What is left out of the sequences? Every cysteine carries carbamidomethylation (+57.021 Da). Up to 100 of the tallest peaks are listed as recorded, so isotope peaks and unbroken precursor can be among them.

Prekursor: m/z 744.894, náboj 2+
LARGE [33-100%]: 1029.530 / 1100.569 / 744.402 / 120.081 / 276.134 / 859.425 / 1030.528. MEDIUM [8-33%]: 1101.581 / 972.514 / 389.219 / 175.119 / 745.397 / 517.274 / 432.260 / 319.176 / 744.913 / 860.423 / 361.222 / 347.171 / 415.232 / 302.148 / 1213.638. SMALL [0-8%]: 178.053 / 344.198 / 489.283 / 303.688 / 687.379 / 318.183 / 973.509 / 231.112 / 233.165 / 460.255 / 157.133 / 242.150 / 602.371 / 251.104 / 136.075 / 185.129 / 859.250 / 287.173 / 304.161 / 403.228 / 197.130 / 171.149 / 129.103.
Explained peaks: 175.119 = y1; 304.161 = y2; 403.228 = y3; 687.379 = y6; 1029.530 = y10; 1100.569 = y11; 1213.638 = y12; 276.134 = b3; 389.219 = b4; 460.255 = b5; 517.274 = b6; 859.425 = b10; 972.514 = b11; 361.222 = a4; 432.260 = a5; 489.283 = a6; 157.133 = int. LA-CO; 185.129 = int. LA; 242.150 = int. LAG; 318.183 = int. GFL; 120.081 = imm(F); 860.423 = b10 isotope; 973.509 = b11 isotope; 1030.528 = y10 isotope; 1101.581 = y11 isotope
ID: AGFLAGLDGGLNVER
Match confidence: 0.99
PTMs: none; Elemental formula: C65H105N19O21; Theoretical neutral mass: 1487.7732 Da; Matched intensity: 75%; Cleavages seen: 10 of 14; Protein: Adenosine kinase (RAM_11155, A0A9R0U7K0); Position in protein: 257-271; Order taken from the database: A1-F3, L7-G9

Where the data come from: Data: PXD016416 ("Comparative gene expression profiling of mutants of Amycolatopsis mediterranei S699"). Organism(s): Amycolatopsis mediterranei S699. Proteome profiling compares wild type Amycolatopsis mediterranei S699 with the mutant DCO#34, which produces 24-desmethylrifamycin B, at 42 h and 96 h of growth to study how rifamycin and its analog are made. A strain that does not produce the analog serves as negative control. Sample conditions: material: cells. Digestion enzyme: trypsin. Spectra from Q Exactive.